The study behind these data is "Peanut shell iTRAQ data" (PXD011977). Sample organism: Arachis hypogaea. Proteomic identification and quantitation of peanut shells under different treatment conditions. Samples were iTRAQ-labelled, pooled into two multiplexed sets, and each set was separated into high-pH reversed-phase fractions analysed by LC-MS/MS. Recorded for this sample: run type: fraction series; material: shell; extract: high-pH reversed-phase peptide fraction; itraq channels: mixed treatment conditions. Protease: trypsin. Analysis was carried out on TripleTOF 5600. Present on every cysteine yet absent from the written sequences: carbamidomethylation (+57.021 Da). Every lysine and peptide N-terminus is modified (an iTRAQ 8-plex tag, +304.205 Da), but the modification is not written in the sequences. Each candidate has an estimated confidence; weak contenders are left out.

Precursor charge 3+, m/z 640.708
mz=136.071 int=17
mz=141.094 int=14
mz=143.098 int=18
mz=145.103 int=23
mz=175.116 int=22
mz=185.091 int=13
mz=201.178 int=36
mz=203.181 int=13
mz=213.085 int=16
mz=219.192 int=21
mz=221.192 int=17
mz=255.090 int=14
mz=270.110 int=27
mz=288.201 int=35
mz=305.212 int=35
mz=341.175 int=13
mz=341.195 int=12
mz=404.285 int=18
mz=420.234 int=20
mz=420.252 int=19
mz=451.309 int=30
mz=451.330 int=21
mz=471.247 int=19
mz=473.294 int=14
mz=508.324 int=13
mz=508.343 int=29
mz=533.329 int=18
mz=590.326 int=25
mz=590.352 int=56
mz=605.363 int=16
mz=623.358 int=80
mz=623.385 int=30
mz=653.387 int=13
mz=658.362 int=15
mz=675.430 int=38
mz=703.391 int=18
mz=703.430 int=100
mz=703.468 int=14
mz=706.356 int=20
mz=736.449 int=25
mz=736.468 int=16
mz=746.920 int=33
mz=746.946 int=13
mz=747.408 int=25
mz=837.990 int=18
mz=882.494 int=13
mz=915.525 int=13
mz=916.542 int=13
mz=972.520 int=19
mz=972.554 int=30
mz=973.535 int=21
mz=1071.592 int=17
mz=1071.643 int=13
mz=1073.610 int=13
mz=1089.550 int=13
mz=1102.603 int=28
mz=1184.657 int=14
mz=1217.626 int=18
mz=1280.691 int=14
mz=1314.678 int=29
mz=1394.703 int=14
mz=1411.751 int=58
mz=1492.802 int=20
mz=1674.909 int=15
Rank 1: DIGIPDGVLIN[Deamidated]GK, probability 50%; or DLGIPDGVLIN[Deamidated]GK, probability 50%
Neutral mass: 1919.102 Da
What each peak is, assuming the first:
- internal-PDG, 270.110
- intact tag, 305.212
- b1, 420.234
- y2, 508.343
- b2, 533.329
- b3, 590.352
- y3, 623.358
- a4, 675.430
- b4, 703.430
- y4, 736.449
- b6, 915.525
- b7, 972.520
- b8, 1071.592